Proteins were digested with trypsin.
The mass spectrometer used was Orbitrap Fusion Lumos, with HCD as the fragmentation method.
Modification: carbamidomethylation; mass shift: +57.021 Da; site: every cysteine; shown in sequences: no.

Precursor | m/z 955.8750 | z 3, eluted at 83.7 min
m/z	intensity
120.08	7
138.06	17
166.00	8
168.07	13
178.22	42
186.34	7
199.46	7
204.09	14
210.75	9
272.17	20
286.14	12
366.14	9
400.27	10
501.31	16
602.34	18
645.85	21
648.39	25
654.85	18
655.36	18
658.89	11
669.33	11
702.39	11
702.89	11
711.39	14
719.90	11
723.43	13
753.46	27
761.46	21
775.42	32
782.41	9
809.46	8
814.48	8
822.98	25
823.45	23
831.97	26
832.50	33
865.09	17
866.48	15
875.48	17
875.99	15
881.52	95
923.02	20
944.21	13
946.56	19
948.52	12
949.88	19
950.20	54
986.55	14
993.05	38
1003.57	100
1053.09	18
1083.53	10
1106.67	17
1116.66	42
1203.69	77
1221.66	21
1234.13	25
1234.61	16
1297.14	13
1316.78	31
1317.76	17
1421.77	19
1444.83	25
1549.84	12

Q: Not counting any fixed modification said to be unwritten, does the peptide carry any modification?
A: Modifications to report: none.

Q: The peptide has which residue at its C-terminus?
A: It is arginine (R).

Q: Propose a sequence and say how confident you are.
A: LLRELQQPQDSLQLSLGNALFTKPR
Estimated confidence: almost certain, 99%

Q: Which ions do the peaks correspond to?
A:
120.08	immonium F
272.17	y2
400.27	y3
501.31	y4
602.34	y11++
645.85	b11-H2O++
648.39	y5
654.85	b11++
655.36	b11++ isotope
658.89	y12++
702.39	b12-H2O++
702.89	b12-H2O++ isotope
711.39	b12++
753.46	b6
761.46	y6
775.42	b13++
814.48	y7-H2O
822.98	y15++
823.45	b14-NH3++
831.97	b14++
832.50	y7
866.48	b15-H2O++
875.48	b15++
881.52	b7
923.02	b16-H2O++
946.56	y8
949.88	precursor-H2O+++
950.20	precursor-NH3+++
986.55	y9-NH3
993.05	y18++
1003.57	y9
1053.09	b19++
1116.66	y10
1203.69	y11
1221.66	b10
1316.78	y12
1421.77	b12
1444.83	y13
1549.84	b13

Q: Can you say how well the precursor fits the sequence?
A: With a calculated m/z of 955.8697, the error comes to +5.6 ppm.

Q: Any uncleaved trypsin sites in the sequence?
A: After R3; 1 in total.

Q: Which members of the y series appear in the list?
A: y2, y3, y4, y5, y6, y7, y8, y9, y10, y11, y12, y13, y15 and y18.

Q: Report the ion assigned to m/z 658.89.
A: m/z 658.89 = y12++; the last 12 residues (LSLGNALFTKPR), charge 2+.